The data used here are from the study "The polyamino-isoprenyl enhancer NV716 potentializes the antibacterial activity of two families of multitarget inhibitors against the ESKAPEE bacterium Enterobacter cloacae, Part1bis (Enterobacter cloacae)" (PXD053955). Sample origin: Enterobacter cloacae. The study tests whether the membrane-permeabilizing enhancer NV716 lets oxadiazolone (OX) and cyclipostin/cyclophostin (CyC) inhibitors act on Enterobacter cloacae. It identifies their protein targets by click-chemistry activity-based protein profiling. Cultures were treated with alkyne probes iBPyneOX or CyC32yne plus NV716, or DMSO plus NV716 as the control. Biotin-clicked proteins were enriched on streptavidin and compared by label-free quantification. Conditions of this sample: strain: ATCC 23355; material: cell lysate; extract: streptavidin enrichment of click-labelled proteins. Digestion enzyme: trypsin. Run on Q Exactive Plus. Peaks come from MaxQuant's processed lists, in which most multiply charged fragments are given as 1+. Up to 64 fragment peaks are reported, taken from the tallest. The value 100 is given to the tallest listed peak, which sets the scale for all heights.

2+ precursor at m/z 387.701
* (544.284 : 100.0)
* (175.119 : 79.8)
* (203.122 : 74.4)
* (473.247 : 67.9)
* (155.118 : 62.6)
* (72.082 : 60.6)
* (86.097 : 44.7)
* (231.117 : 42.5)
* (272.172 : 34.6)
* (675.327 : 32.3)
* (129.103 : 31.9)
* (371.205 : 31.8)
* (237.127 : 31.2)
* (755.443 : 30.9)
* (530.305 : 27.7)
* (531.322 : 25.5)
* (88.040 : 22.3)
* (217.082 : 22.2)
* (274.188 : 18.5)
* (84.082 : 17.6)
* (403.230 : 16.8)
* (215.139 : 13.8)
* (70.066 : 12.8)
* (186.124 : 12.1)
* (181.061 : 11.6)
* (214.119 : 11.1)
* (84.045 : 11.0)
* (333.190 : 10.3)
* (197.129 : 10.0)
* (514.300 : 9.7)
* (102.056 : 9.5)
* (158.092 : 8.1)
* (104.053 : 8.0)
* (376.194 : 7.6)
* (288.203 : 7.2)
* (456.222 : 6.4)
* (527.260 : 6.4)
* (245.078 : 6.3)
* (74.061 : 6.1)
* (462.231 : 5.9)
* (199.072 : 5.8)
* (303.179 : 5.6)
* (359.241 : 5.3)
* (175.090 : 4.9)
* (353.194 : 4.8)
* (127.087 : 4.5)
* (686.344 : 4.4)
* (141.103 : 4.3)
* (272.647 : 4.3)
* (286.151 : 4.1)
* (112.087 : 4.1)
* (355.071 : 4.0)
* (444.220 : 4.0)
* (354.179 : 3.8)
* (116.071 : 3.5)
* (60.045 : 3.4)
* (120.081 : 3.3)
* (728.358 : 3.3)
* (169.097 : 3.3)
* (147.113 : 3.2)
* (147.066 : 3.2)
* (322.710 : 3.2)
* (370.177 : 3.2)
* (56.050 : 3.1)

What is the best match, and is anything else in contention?
* VMAPSNR	very high, 99%

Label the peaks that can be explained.
- imm. S, 60.05
- imm. P, 70.07
- imm. V, 72.08
- imm. M, 104.05
- imm. R-NH3, 112.09
- AP-CO internal, 141.10
- y1-NH3, 158.09
- AP internal, 169.10
- y1, 175.12
- a2, 203.12
- b2, 231.12
- y4++, 237.13
- y5++, 272.65
- APSN internal, 370.18
- y3, 376.19
- y4-NH3, 456.22
- y4, 473.25
- y5-NH3, 527.26
- y5, 544.28
- y6, 675.33